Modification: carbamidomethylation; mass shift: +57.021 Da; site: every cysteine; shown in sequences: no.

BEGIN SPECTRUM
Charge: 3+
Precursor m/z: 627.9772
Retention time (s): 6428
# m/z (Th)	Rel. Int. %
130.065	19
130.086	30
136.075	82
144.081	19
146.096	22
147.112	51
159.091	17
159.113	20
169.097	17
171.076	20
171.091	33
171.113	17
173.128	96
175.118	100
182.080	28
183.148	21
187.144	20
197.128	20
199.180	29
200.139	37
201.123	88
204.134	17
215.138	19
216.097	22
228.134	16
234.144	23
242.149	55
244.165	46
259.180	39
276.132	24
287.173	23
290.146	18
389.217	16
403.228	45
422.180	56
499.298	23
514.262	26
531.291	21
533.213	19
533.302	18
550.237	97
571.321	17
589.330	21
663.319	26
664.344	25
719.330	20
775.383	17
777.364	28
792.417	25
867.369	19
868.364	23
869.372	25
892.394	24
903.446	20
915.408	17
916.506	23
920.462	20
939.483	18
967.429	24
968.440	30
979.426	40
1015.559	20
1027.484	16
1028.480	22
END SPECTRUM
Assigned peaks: 175.118 = y1 | 422.180 = y3 | 550.237 = y4 | 663.319 = y5 | 777.364 = y6 | 892.394 = y7 | 979.426 = y8 | 201.123 = b2 | 589.330 = b5 | 533.213 = y4-NH3 | 571.321 = b5-H2O | 173.128 = a2 | 389.217 = int(LQF)
Call: TVLQFVSQSDNIQSCR (prob. 99%)
PTMs: only the fixed ones | Calculated monoisotopic mass: 1880.9051 Da | Share of listed intensity explained: 33% | Bonds covered: 9 of 15 | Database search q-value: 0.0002 | Neutral mass: 1880.910 Da | Stretches of unproven order: T1-V2, L3-F5, V6-Q8, S14-C15

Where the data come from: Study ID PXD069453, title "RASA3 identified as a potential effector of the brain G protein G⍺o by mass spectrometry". Sample: Mus musculus. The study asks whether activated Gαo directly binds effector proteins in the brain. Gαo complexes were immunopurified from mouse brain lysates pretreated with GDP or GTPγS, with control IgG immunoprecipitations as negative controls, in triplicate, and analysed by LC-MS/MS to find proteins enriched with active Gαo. Experimental condition: material: whole brain lysate immunoprecipitate; treatment: anti-Gαo IP, GDP; dose: 100 µM nucleotide; extract: gel plug in-gel tryptic digest. For digestion, trypsin was used. Acquisition instrument: Q Exactive Plus.